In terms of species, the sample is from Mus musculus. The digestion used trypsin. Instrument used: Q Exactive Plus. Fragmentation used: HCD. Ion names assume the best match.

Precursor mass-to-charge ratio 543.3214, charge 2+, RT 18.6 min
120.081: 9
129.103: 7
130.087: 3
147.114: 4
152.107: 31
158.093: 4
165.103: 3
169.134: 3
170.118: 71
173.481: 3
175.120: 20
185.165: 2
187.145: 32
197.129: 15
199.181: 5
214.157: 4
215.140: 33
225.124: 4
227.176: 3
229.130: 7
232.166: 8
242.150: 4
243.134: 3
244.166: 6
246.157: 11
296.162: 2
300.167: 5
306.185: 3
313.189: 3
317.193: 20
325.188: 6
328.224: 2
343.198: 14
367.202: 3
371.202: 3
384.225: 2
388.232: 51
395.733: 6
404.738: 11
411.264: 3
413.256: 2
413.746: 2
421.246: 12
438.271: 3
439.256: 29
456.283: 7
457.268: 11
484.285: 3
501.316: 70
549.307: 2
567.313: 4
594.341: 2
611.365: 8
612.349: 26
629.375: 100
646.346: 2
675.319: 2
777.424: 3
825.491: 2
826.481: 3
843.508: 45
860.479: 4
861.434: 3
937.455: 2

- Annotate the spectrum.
  - 175.12: y1 +R
- 246.16: y2 +A
- 317.19: y3 +A
- 388.23: y4 +A
- 501.32: y5 +L
- 629.38: y6 +Q
- 843.51: y7 +K(hib)
- 243.13: b2 +EL
- 457.27: b3 +K(hib)
- 158.09: y1-17
- 229.13: y2-17
- 300.17: y3-17
- 371.20: y4-17
- 484.29: y5-17
- 612.35: y6-17
- 826.48: y7-17
- 413.75: y7-17(2+)
- 225.12: b2-18
- 439.26: b3-18
- 567.31: b4-18
- 215.14: a2
- 214.16: int. QL-28
- 242.15: int. QL
- 313.19: int. QLA
- 328.22: int. LK(hib)
- 343.20: int. K(hib)Q
- 384.23: int. QLAA
- 456.28: int. LK(hib)Q

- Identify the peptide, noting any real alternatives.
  {"ELK(hib)QLAAAR": "90%"}